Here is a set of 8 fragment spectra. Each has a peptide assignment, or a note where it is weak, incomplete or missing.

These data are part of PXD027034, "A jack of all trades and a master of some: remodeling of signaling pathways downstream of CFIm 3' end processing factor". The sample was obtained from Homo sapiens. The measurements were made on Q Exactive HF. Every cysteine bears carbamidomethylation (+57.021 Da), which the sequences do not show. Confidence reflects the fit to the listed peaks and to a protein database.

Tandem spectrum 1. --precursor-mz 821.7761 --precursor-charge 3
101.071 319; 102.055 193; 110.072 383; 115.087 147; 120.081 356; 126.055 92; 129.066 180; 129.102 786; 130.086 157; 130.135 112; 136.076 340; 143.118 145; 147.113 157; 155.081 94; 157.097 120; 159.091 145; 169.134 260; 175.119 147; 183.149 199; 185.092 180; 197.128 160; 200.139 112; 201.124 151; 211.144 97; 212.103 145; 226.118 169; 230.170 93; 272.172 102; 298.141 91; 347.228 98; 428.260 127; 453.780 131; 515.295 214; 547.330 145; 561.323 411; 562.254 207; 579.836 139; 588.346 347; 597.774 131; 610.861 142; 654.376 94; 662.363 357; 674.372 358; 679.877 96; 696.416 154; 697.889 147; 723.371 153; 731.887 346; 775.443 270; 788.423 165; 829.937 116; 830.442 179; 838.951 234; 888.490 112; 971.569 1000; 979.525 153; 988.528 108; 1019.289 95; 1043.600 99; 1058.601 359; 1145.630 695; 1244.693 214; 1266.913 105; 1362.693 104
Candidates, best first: no reliable match

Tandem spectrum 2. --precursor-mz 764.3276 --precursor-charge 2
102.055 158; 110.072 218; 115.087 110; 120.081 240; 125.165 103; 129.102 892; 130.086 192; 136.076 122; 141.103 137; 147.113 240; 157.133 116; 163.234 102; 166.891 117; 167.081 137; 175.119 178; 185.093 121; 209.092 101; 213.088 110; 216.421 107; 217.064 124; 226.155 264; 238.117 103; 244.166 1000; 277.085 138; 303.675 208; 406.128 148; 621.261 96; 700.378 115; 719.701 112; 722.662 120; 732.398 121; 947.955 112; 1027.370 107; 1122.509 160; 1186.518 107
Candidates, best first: unassigned

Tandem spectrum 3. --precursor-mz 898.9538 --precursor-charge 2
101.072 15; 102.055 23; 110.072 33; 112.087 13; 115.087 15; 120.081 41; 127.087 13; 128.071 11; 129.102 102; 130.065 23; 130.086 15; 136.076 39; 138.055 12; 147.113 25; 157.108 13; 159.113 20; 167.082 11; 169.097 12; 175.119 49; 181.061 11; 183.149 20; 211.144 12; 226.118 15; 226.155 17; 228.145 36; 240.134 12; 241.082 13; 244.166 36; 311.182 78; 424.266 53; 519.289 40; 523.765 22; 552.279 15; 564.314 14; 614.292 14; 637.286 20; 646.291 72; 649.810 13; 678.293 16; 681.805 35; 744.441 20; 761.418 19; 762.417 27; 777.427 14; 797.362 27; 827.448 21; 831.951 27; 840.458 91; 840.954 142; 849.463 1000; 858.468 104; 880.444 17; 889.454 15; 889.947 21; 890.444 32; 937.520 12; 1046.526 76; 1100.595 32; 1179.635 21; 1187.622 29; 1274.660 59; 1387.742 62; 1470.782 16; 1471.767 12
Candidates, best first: no confident match

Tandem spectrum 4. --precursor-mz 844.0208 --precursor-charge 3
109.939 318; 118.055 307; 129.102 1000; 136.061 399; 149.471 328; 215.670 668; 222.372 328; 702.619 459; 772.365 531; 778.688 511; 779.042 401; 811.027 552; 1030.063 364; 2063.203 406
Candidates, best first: no reliable match

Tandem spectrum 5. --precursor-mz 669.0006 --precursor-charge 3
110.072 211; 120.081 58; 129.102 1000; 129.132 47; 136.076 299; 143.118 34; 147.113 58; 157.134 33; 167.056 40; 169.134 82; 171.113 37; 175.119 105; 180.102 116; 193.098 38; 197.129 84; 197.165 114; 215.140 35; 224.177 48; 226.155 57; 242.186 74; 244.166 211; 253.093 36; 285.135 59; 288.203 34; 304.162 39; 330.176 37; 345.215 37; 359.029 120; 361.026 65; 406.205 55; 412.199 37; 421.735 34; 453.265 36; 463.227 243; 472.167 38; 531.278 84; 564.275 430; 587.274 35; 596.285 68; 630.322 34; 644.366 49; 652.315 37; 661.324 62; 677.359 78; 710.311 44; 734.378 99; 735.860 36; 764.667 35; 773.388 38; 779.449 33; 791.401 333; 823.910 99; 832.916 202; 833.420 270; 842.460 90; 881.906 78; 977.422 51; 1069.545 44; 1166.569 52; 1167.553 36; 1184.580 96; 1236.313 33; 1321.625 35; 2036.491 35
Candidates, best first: unassigned

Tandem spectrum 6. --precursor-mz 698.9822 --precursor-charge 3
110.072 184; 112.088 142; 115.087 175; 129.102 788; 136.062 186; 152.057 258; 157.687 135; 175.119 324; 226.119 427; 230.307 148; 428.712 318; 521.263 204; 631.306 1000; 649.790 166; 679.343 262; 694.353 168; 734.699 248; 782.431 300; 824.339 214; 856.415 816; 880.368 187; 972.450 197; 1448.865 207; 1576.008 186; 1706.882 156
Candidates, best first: no reliable match

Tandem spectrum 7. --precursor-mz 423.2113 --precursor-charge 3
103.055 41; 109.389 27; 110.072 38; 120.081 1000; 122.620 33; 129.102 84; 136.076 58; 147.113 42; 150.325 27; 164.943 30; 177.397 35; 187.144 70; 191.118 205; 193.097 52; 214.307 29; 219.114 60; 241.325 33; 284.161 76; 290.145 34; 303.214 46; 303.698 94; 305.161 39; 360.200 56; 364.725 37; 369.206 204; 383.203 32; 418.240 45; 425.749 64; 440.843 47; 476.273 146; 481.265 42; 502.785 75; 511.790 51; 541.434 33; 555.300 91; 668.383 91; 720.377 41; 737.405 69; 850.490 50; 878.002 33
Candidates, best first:
1. FATLS(+79.97)LHDRK (prob. 99%)
Peak labels: imm. F at 120.081 | a2 at 191.118 | y6-98^2 at 369.206 | y8-98^2 at 476.273 | y4 at 555.300 | y5 at 668.383 | y1-18 at 129.102 | y6-98 at 737.405 | y7-98^2 at 425.749 | b2 at 219.114 | y9-98^2 at 511.790 | y7-98 at 850.490 | y2 at 303.214 | y3 at 418.240 | y1 at 147.113 | imm. H at 110.072

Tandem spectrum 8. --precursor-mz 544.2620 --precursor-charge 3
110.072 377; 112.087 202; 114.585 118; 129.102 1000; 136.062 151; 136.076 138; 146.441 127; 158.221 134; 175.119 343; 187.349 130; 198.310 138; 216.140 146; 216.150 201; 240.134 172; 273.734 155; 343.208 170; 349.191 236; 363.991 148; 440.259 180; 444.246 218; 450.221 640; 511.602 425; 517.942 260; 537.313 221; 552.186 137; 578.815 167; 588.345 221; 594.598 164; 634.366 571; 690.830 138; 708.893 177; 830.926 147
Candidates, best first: none found